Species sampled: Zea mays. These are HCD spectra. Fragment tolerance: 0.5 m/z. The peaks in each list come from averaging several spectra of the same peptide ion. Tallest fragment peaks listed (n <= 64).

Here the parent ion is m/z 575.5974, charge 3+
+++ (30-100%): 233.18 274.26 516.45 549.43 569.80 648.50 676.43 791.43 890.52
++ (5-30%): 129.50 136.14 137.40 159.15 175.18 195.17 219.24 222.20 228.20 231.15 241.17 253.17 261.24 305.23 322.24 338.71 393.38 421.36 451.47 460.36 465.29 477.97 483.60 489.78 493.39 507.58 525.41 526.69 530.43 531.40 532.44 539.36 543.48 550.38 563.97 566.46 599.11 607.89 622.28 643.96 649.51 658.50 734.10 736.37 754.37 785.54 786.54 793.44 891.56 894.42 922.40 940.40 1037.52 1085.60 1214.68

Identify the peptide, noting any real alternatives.
EEDHENWHVQVFR (0.99)

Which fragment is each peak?
Imm-W: 159.15
y1: 175.18
a2: 231.15
b2-H2O: 241.17
y2-NH3: 305.23
y2: 322.24
y6++: 393.38
y3: 421.36
y10+++: 451.47
y11+++: 489.78
b8-H2O++: 530.43
b8++: 539.36
y8++: 543.48
y4: 549.43
y4 M+1: 550.38
precursor-H2O+++: 569.80
y9-H2O++: 599.11
y9++: 607.89
b5-H2O: 622.28
b10-H2O++: 643.96
y5: 648.50
y5 M+1: 649.51
y10++: 676.43
y11++: 734.10
b6-H2O: 736.37
b6: 754.37
y6: 785.54
y6 M+1: 786.54
b7-H2O: 922.40
b7: 940.40
y8: 1085.60
y9: 1214.68

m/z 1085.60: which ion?
m/z: 1085.60 | Ion: y8 | Description: the last 8 residues (NWHVQVFR), charge 1+

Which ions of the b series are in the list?
b6, b7 and b8.

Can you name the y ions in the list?
y1, y2, y3, y4, y5, y6, y8, y9, y10 and y11.